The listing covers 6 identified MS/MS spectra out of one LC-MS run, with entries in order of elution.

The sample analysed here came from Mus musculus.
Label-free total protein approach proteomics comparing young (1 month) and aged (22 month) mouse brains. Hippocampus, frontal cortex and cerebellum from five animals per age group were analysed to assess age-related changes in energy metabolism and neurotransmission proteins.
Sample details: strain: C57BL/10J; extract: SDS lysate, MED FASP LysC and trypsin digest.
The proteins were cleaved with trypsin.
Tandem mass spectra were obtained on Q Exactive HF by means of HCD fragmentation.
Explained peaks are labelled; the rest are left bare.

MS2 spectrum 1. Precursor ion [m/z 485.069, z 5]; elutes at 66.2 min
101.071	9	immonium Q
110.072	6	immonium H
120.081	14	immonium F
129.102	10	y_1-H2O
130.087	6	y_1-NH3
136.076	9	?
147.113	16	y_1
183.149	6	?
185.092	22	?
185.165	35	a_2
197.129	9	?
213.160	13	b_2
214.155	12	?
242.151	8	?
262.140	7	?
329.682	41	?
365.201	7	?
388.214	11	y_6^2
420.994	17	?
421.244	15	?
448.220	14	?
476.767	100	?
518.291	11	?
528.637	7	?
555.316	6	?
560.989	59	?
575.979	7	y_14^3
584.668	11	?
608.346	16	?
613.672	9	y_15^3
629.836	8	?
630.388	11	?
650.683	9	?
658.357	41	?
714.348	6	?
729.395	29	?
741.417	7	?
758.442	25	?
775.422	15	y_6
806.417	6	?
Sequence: VLNQQLTNHIRDTLPNFRNK
How sure: 0.90
Modified residues: none
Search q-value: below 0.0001

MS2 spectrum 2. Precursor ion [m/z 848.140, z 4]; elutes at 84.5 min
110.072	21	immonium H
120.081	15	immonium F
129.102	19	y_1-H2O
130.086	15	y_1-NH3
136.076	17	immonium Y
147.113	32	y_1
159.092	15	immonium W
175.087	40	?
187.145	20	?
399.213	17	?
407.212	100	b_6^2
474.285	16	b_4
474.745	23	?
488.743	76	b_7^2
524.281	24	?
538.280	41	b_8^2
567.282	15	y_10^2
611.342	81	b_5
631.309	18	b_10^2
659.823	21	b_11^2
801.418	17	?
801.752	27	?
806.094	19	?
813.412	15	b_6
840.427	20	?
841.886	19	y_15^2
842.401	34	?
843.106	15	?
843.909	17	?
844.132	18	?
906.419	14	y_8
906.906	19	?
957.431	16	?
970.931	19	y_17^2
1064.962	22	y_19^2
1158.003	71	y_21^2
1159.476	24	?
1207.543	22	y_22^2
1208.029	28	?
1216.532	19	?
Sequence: RAFVHW[+15.9949]YVGEGMEEGEFSEAREDMAALEK
How sure: 0.90
Modified residues: oxidation on W6

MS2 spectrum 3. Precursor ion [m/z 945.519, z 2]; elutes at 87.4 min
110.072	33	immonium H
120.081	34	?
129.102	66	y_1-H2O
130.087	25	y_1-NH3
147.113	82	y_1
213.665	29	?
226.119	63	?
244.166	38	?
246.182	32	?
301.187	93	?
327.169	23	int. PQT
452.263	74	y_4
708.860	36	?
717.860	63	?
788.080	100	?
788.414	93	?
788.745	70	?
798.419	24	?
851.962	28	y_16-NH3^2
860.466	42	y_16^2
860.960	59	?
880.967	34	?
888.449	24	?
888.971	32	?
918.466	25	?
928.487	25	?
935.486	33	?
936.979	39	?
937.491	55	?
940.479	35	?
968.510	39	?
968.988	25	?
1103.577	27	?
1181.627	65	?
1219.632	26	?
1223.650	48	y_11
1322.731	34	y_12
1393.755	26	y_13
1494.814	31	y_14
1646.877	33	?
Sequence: GLPQTAVCNLNITLPAHK
How sure: 0.90
Modified residues: none
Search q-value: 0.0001

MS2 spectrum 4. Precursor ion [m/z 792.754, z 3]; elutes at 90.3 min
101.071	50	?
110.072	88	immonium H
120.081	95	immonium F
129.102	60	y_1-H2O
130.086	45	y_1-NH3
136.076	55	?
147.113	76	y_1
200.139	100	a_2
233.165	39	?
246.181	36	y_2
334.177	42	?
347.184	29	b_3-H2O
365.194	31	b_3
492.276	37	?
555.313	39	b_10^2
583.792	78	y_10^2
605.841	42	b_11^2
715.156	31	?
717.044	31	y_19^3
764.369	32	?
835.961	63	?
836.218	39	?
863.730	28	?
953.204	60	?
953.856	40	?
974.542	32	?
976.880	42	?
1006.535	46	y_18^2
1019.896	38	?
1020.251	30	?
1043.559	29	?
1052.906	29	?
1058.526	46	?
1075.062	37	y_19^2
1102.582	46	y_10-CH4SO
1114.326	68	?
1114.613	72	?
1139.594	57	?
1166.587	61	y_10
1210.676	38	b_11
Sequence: NIHGIRTGLFTPDM[+15.9949]AFETIVK
How sure: 0.90
Modified residues: oxidation on M14
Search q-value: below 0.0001

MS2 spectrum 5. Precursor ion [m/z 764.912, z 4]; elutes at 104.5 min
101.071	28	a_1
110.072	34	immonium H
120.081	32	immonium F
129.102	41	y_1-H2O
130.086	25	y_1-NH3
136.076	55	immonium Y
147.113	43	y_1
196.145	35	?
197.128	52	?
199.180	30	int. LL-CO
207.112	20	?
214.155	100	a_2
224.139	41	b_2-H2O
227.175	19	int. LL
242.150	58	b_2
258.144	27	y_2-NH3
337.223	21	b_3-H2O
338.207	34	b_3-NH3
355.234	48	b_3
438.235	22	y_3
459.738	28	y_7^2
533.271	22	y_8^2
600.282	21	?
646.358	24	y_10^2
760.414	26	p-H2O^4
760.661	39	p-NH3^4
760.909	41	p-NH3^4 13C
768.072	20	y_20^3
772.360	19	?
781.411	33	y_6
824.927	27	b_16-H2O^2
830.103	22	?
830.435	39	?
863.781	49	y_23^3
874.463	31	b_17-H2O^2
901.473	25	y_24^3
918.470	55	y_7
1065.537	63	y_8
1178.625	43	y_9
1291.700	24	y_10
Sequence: QLLLTADDRVNPCIGGVILFHETLYQK
How sure: 0.90
Modified residues: none
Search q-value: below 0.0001

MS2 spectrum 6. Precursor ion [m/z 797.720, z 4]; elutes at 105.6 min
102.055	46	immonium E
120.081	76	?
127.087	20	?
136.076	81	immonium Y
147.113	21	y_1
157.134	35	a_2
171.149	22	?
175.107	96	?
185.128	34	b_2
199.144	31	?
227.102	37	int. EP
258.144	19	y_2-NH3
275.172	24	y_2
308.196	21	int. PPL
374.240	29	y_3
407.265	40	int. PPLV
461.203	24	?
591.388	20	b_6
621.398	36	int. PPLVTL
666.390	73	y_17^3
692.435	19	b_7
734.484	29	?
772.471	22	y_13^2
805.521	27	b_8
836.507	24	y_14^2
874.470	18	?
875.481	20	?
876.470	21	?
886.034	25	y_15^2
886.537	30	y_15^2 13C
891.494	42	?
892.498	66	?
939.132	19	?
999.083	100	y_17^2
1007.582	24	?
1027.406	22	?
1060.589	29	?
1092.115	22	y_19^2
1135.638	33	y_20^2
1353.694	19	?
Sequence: LAPPLVTLLSGEPEVQYVALRNINLIVQK
How sure: 0.90
Modified residues: none
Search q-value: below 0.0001